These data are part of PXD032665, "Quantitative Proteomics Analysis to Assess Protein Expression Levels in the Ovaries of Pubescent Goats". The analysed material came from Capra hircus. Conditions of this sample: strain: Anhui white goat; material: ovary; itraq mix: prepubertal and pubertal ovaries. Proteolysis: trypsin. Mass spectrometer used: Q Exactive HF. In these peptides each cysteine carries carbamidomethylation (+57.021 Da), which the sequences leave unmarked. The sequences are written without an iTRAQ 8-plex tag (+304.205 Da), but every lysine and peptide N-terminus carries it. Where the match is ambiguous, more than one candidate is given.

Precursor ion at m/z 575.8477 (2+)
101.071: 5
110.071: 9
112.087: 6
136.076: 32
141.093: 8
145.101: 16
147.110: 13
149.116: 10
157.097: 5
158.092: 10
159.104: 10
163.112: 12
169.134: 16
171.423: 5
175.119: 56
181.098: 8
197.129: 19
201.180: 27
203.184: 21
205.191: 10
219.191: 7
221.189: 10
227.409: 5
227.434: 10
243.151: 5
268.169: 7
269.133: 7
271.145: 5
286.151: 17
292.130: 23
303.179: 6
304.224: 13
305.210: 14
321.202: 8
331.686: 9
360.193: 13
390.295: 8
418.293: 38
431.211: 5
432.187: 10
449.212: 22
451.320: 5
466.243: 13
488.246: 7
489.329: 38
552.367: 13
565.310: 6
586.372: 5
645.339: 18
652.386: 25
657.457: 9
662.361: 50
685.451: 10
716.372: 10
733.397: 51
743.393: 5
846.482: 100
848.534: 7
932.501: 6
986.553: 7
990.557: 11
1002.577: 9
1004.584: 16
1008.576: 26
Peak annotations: 175.119 is y1, 303.179 is y2, 466.243 is y3, 565.310 is y4, 662.361 is y5, 331.686 is y5++, 733.397 is y6, 418.293 is b1, 489.329 is b2, 685.451 is b4, 848.534 is b5, 158.092 is y1-NH3, 286.151 is y2-NH3, 449.212 is y3-NH3, 645.339 is y5-NH3, 716.372 is y6-NH3, 390.295 is a1, 657.457 is a4, 169.134 is internal PV-CO, 197.129 is internal PV, 292.130 is internal YQ, 360.193 is internal PVY, 101.071 is imm Q, 112.087 is imm R-NH3, 136.076 is imm Y
Peptide call: LAPVYQR 0.99
PTMs: only the fixed ones; Intensity explained: 50%; Cleavages seen: 6 of 6; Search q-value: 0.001; Source protein: Transforming growth factor-beta-induced protein ig-h3 (TGFBI, A0A452DR78); Position in protein: 670-676; Observed mass: 1149.681 Da